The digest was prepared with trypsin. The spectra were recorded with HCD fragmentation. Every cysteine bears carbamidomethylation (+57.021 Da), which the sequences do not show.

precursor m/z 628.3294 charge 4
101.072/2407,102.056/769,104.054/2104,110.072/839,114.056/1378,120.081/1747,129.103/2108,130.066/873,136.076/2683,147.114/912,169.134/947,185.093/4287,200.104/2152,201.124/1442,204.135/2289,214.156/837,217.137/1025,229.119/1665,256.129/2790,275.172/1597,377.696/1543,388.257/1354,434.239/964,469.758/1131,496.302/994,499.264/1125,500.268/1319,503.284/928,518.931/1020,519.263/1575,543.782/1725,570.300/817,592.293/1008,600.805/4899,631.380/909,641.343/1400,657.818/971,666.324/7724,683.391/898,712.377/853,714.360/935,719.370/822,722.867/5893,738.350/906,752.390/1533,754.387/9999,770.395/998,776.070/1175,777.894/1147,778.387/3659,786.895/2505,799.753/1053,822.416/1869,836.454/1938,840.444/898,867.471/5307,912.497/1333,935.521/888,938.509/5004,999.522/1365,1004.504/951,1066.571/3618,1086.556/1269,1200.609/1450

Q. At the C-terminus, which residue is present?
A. Lysine, K.

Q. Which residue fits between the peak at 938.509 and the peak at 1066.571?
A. With a residue mass of 128.059, glutamine (Q) matches the gap of 128.062.

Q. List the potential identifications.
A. (ac)-AAAVRQDLAQLMNSSGSHKDLAGK
Match confidence: 99%

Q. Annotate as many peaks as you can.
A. 101.072 = Q immonium; 104.054 = M immonium; 110.072 = H immonium; 114.056 = b1; 129.103 = y1-18; 147.114 = y1; 185.093 = b2; 200.104 = int. AQ; 201.124 = int. DL-28; 204.135 = y2; 229.119 = int. DL; 256.129 = b3; 275.172 = y3; 377.696 = b7(2+); 388.257 = y4; 434.239 = b8(2+); 469.758 = b9(2+); 499.264 = int. VRQD; 500.268 = y10(2+); 503.284 = y5; 543.782 = y11(2+); 592.293 = y12-17(2+); 600.805 = y12(2+); 631.380 = y6; 657.818 = y13-17(2+); 666.324 = y13(2+); 714.360 = y14-17(2+); 719.370 = y20(3+); 722.867 = y14(2+); 752.390 = y21(3+); 754.387 = b7; 776.070 = y22(3+); 777.894 = y15-18(2+); 778.387 = y15-17(2+); 786.895 = y15(2+); 799.753 = y23(3+); 822.416 = y16(2+); 867.471 = b8; 912.497 = y9; 938.509 = b9; 999.522 = y10; 1004.504 = b19(2+); 1066.571 = b10; 1086.556 = y11; 1200.609 = y12